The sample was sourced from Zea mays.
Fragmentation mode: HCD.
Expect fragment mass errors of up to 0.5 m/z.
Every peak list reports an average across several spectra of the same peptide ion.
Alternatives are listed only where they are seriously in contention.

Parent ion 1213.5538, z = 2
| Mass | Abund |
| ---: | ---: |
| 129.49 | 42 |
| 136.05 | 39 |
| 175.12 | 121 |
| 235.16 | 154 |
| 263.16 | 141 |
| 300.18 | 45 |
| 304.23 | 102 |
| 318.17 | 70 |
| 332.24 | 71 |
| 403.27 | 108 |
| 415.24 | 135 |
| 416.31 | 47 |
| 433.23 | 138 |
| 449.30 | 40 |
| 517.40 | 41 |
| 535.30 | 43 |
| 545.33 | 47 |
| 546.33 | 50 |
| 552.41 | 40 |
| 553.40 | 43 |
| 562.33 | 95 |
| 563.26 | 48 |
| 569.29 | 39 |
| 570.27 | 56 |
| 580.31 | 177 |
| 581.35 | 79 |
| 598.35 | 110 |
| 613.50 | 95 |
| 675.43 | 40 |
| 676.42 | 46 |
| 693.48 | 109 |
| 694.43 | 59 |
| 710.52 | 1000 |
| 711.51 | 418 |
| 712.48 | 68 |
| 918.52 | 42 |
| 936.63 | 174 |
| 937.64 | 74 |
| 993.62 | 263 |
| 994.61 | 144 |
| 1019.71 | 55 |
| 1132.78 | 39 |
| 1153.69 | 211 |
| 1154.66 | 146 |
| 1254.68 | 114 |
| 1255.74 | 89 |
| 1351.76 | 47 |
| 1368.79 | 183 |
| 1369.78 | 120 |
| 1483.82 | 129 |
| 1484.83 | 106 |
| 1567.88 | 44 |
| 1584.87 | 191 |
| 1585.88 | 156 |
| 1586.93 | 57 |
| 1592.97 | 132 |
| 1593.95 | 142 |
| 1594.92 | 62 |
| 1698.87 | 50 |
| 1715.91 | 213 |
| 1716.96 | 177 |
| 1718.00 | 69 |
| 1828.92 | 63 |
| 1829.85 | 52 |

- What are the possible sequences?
  #1 DFSTFIMTDNTC[Carbamidomethyl]GPEPPLVER: 99%

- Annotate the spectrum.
  y6 at 710.52 | y9 at 993.62 | y15 at 1715.91 | y10 at 1153.69 | y14 at 1584.87 | y12 at 1368.79 | b5-H2O at 580.31 | y15 isotope at 1716.96 | y8 at 936.63 | y14 isotope at 1585.88 | a2 at 235.16 | y10 isotope at 1154.66 | y9 isotope at 994.61 | b2 at 263.16 | b4-H2O at 433.23 | y13 at 1483.82 | y1 at 175.12 | y12 isotope at 1369.78 | y11 at 1254.68 | b5 at 598.35 | b6-H2O or y6-NH3 at 693.48 | y3 at 403.27 | y13 isotope at 1484.83 | y2 at 304.23 | y5 at 613.50 | y11 isotope at 1255.74 | y8 isotope at 937.64 | b3-H2O at 332.24 | y16 at 1828.92 | a5 at 570.27 | y16 isotope at 1829.85 | y12-NH3 at 1351.76 | y14-NH3 at 1567.88 | y8-H2O at 918.52

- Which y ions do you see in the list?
  y1, y2, y3, y5, y6, y8, y9, y10, y11, y12, y13, y14, y15 and y16.

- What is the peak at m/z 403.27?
  The peak at m/z 403.27 is y3: the last 3 residues (VER), charge 1+.

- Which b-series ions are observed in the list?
  b2 and b5.